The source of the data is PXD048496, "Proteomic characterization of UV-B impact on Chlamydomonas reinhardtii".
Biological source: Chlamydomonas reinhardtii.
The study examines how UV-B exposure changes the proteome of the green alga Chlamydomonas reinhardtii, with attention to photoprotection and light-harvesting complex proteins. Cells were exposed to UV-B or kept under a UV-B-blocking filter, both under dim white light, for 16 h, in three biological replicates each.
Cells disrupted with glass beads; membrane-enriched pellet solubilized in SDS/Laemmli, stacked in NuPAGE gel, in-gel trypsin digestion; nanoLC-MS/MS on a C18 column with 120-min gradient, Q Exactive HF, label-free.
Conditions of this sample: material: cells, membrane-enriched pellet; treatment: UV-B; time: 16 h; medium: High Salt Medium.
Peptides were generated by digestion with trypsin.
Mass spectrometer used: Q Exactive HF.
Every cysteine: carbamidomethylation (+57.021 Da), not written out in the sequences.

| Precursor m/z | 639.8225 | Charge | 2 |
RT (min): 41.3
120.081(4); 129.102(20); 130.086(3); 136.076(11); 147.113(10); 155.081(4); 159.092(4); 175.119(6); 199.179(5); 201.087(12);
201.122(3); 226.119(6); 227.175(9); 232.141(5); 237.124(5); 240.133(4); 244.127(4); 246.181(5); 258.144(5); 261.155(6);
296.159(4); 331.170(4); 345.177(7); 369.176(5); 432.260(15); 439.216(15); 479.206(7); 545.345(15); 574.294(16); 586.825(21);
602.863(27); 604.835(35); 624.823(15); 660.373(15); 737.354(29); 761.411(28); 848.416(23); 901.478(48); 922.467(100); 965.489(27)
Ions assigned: 147.11: y1 +K, 246.18: y2 +V, 432.26: y3 +W, 545.35: y4 +L, 660.37: y5 +D, 201.09: b2 +EA, 129.10: y1-H2O, 130.09: y1-NH3, 901.48: y8-CH4SO, 296.16: b3-H2O, 159.09: W immonium
Peptide candidates:
  EALGM(+15.99)TDLWVK, 99%
Molecular formula: C57H91N13O18S
Mass error: -1.7 ppm
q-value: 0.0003
Protein match: threonine synthase (CHLRE_10g451900v5, A8HZZ1)
Residues: 151-161
Observed mass: 1277.630 Da
Order not shown by the fragments: E1-A2, L3-T6